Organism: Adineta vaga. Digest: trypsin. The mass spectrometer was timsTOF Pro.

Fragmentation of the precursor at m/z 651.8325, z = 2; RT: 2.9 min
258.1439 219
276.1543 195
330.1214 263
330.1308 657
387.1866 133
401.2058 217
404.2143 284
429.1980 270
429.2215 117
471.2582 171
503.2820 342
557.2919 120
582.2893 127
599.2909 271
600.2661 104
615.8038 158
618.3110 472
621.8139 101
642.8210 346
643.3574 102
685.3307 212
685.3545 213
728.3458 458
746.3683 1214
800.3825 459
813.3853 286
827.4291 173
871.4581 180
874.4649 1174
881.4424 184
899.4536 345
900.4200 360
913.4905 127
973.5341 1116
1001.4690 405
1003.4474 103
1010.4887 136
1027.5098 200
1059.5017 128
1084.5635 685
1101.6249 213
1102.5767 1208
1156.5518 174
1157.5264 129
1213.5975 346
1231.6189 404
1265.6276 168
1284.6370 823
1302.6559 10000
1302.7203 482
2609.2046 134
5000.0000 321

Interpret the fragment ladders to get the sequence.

The precursor ion (m/z 651.8325, charge 2+) has a neutral mass of 1301.650 Da.

y series read C-terminus first; origin at water plus a proton (19.018):
y2 276.1543: +257.1365 = a gap that could be E + K, or R + T
y3 404.2143: +128.0600 = Q
y4 503.2820: +99.0677 = V
y5 618.3110: +115.0290 = D
y6 746.3683: +128.0573 = Q
y7 874.4649: +128.0966 = K
y8 973.5341: +99.0692 = V
y9 1102.5767: +129.0426 = E
y10 1231.6189: +129.0422 = E
Last y -> MH+ (whole peptide): 71.04 = A

The b-ion series, read from the N-terminus, with a start of 1.007 (one proton):
b 330.1308: +329.1235 = a stretch that the mass alone does not identify
b 429.1980: +99.0672 = V
b 557.2919: +128.0939 = K
b 685.3545: +128.0626 = Q
b 800.3825: +115.0280 = D
b 899.4536: +99.0711 = V
b 1027.5098: +128.0562 = Q
b 1156.5518: +129.0420 = E
What remains between the final b ion and the whole peptide (MH+, less water)? 128.10 = K

So the match is AEEVKQDVQEK, and its mass works out to 1301.646 Da.

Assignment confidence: confident
Fragment annotation:
1302.6559  parent
746.3683  y6
1102.5767  y9
874.4649  y7
973.5341  y8
1084.5635  y9-H2O
330.1308  b3
618.3110  y5
800.3825  b7
1231.6189  y10
642.8210  parent-H2O++
1213.5975  y10-H2O
899.4536  b8
503.2820  y4
404.2143  y3
429.1980  b4
258.1439  y2-H2O
401.2058  a4
685.3545  b6
1027.5098  b9
276.1543  y2
881.4424  b8-H2O
871.4581  a8
1156.5518  b10
471.2582  int VKQD
1010.4887  b9-NH3
387.1866  y3-NH3
557.2919  b5
429.2215  y7-NH3++